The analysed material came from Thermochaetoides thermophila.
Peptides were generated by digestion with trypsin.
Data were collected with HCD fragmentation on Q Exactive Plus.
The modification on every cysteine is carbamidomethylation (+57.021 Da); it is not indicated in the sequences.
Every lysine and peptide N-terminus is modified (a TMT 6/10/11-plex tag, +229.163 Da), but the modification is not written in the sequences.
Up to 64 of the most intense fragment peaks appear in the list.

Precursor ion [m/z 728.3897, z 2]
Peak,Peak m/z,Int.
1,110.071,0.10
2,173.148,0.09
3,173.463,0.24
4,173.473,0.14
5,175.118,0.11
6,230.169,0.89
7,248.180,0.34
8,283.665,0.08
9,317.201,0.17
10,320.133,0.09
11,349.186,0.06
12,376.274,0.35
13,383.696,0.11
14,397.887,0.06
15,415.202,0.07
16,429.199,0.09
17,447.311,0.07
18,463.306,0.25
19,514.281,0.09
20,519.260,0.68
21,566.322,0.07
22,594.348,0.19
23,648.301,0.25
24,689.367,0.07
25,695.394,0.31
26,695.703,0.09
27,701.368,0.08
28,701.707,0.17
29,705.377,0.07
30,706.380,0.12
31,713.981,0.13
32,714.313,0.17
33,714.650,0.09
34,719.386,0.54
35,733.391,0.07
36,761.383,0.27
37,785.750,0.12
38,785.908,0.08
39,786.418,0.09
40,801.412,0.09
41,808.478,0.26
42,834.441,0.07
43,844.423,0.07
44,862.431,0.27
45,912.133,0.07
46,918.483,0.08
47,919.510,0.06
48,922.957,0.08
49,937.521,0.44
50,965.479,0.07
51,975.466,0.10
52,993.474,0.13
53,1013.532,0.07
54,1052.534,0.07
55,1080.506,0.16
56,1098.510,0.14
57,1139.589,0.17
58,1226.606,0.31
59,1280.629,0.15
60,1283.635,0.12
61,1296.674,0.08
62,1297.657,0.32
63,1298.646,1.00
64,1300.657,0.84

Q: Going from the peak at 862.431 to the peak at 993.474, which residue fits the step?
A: gap=131.043; residue=methionine (M); residue mass=131.040

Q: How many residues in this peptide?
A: Length: 9 residues.

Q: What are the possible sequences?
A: SSDELTMSK
Reliability: 0.99

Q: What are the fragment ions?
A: y1 376.274; y2 463.306; y3 594.348; y4 695.394; y5 808.478; y6 937.521; b1 317.201; b3 519.260; b4 648.301; b5 761.383; b6 862.431; b7 993.474; b8 1080.506; y6-H2O 919.510; b6-H2O 844.423; b7-H2O 975.466; a5 733.391; a6 834.441; a7 965.479; precursor-H2O++ 719.386; intact tag 230.169